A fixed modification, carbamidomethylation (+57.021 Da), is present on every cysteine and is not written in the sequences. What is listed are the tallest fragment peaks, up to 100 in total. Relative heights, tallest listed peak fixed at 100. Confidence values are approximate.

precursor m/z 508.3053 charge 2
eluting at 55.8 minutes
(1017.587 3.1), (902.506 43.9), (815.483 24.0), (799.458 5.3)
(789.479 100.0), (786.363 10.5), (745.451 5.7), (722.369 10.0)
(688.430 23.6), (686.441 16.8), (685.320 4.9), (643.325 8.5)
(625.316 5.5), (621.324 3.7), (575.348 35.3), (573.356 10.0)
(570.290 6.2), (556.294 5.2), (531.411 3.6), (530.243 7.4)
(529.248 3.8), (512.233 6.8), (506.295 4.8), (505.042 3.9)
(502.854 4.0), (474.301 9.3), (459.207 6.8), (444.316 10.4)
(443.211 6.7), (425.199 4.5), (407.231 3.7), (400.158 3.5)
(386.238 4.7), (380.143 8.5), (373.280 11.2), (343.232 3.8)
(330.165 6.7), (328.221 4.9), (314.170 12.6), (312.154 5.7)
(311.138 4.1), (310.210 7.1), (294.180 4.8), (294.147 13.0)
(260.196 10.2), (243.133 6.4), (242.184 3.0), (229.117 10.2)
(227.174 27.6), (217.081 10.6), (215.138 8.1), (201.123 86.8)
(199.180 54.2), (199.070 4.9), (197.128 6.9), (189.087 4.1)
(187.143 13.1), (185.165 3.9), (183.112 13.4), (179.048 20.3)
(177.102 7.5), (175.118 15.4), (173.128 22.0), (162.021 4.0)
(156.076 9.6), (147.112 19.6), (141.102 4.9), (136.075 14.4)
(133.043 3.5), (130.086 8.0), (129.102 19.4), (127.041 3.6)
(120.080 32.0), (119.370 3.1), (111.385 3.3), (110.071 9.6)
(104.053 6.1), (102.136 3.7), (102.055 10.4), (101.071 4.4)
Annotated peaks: 147.112 y1 +K; 260.196 y2 +L; 373.280 y3 +L; 444.316 y4 +A; 573.356 y5 +E; 686.441 y6 +L; 815.483 y7 +E; 201.123 b2 +IS; 330.165 b3 +E; 643.325 b6 +LEA; 129.102 y1-H2O; 130.086 y1-NH3; 242.184 y2-H2O; 183.112 b2-H2O; 312.154 b3-H2O; 625.316 b6-H2O; 173.128 a2; 314.170 int(LEA); 443.211 int(ELEA); 459.207 int(SELE); 102.055 immonium E
Suggested sequence: ISELEALLK
Assignment confidence: 99%
Lower-ranked matches: nothing close
Molecular formula: C46H82N10O15; Theoretical neutral mass: 1014.5961 Da; Explained intensity: 33%; Bond coverage: 7 of 8; From protein: GRIP and coiled-coil domain-containing protein 2-like (LOC116301995, A0A6P8IJG5)

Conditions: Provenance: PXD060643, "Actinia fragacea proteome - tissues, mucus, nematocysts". Taxon: Actinia fragacea. Sample conditions: extract: SDT buffer protein extract, trypsin digest. The sample was digested using trypsin. Spectra from Q Exactive HF.